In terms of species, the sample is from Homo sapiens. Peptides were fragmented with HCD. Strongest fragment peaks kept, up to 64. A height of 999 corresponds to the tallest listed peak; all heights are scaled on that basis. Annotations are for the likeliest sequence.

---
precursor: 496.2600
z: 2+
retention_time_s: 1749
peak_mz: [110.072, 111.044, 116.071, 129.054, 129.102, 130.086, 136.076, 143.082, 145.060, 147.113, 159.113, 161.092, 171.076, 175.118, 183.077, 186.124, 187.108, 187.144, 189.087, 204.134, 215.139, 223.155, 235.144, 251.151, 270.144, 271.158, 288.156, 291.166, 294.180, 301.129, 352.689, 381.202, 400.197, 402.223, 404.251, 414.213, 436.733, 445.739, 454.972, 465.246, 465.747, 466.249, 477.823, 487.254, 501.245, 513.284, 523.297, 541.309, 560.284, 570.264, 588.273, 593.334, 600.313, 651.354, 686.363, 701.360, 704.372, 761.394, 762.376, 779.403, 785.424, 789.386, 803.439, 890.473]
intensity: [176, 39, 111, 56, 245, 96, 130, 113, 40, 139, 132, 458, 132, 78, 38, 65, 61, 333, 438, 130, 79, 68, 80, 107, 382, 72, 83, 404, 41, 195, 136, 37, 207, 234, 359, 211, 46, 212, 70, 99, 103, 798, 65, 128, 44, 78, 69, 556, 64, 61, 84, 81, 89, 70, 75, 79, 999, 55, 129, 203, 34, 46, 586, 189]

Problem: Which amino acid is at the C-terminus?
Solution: Lysine, i.e. K.

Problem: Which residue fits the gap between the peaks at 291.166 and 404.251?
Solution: The residue mass of leucine or isoleucine (L/I) is 113.084, which matches the gap of 113.085.

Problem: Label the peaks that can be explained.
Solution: 147.113 (y1) | 204.134 (y2) | 291.166 (y3) | 404.251 (y4) | 541.309 (y5) | 271.158 (y5²⁺) | 704.372 (y6) | 352.689 (y6²⁺) | 803.439 (y7) | 402.223 (y7²⁺) | 890.473 (y8) | 445.739 (y8²⁺) | 189.087 (b2) | 288.156 (b3) | 588.273 (b5) | 701.360 (b6) | 129.102 (y1-H2O) | 130.086 (y1-NH3) | 186.124 (y2-H2O) | 187.108 (y2-NH3) | 523.297 (y5-H2O) | 686.363 (y6-H2O) | 785.424 (y7-H2O) | 436.733 (y8-H2O²⁺) | 171.076 (b2-H2O) | 270.144 (b3-H2O) | 570.264 (b5-H2O) | 161.092 (a2) | 560.284 (a5) | 487.254 (precursor-H2O²⁺) | 145.060 (int. SG) | 223.155 (int. HI-CO) | 251.151 (int. HI) | 301.129 (int. YH) | 400.197 (int. VYH) | 414.213 (int. YHI) | 501.245 (int. YHIS) | 513.284 (int. VYHI) | 110.072 (imm(H)) | 136.076 (imm(Y))

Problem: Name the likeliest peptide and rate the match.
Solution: TSVYHISGK, probability 0.90